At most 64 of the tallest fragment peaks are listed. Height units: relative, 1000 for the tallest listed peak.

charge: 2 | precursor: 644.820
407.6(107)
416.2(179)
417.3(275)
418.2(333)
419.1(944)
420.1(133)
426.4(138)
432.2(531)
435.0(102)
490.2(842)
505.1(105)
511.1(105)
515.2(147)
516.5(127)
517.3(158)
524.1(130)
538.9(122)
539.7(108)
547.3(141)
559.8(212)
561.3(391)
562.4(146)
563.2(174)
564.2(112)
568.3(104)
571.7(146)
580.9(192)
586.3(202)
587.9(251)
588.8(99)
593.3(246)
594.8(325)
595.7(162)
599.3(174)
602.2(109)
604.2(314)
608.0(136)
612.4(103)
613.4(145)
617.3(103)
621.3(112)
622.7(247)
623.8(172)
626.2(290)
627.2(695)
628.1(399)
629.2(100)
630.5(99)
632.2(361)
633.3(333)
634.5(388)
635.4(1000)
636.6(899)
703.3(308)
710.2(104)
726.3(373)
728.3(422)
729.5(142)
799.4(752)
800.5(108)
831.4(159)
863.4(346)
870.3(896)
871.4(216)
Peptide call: AVAESGAAAAAPM(+15.99)R (99%)
Modified residues: oxidation on M13 | Calculated mass: 1287.6241 Da | Bonds covered: 8 of 13 | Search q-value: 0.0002 | Protein's organism: Chlamydomonas reinhardtii | Observed mass: 1287.625 Da
Labelled peaks: 419.1 -> y3; 420.1 -> y3 isotope; 490.2 -> y4; 515.2 -> b6; 559.8 -> y12^2; 561.3 -> y5; 562.4 -> y5 isotope; 568.3 -> b7-H2O; 586.3 -> b7; 632.2 -> y6; 703.3 -> y7; 728.3 -> b9; 729.5 -> b9 isotope; 799.4 -> b10; 800.5 -> b10 isotope; 831.4 -> y9

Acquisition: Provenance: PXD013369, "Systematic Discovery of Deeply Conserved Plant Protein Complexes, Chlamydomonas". The specimen is from Chlamydomonas reinhardtii. Recorded for this sample: run type: fraction series; strain: UTEX 2337 (cell wall-less); material: whole cells; extract: nuclear extract (CelLytic PN kit); method: size exclusion fractionation (BioSep-SEC-s4000), Orbitrap Fusion; fraction: 14. The peptides come from proteins digested with trypsin. Fragments were measured at unit resolution, so match them within 0.5 m/z.